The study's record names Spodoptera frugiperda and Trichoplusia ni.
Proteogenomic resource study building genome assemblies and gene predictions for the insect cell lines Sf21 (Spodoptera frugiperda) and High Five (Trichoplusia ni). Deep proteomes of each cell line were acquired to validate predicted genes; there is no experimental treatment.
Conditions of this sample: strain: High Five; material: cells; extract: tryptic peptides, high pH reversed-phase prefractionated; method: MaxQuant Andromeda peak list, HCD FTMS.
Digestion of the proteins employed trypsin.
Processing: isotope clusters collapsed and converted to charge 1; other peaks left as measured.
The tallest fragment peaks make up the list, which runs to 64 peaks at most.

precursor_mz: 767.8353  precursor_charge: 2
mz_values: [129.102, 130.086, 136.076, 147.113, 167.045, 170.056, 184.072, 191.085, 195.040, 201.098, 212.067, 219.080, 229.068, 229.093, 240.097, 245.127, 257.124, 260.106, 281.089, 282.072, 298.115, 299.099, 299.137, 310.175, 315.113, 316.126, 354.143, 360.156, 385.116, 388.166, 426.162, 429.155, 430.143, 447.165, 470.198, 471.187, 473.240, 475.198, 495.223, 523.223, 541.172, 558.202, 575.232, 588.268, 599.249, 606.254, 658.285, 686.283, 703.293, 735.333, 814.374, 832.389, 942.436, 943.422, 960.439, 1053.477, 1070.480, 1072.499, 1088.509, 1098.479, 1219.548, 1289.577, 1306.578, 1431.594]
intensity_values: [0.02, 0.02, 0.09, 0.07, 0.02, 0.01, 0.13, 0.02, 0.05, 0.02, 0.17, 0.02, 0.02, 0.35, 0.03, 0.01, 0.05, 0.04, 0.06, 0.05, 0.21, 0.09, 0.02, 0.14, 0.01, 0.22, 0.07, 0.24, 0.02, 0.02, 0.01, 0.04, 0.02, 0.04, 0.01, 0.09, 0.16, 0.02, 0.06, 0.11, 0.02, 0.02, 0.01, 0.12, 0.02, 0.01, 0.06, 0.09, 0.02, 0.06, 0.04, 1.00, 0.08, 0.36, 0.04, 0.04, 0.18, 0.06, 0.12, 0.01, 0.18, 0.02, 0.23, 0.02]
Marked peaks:
| m/z | ion |
|---|---|
| 129.102 | y1-H2O |
| 130.086 | y1-NH3 |
| 136.076 | immonium Y |
| 147.113 | y1 |
| 191.085 | int(SM-CO) |
| 201.098 | a2 |
| 212.067 | b2-NH3 |
| 219.080 | int(SM) |
| 229.093 | b2 |
| 245.127 | int(PF) |
| 257.124 | int(QQ) |
| 260.106 | int(MQ) |
| 298.115 | b3-H2O |
| 299.099 | b3-NH3 |
| 310.175 | y2 |
| 316.126 | b3 |
| 360.156 | int(PFD) |
| 388.166 | int(MQQ) |
| 429.155 | b4-H2O |
| 430.143 | b4-NH3 |
| 447.165 | b4 |
| 473.240 | y3 |
| 475.198 | int(SMQQ) |
| 523.223 | int(PFDY) |
| 558.202 | b5-NH3 |
| 588.268 | y4 |
| 686.283 | int(PFDYY) |
| 735.333 | y5 |
| 814.374 | y6-H2O |
| 832.389 | y6 |
| 942.436 | y7-H2O |
| 943.422 | y7-NH3 |
| 960.439 | y7 |
| 1088.509 | y8 |
| 1219.548 | y9 |
| 1306.578 | y10 |
Match: NNSMQQPFDYYK
Match confidence: 99%
PTMs: none
Formula: C68H95N17O22S
Monoisotopic mass: 1533.6558 Da
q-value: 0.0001
Residues whose order the peaks leave open: none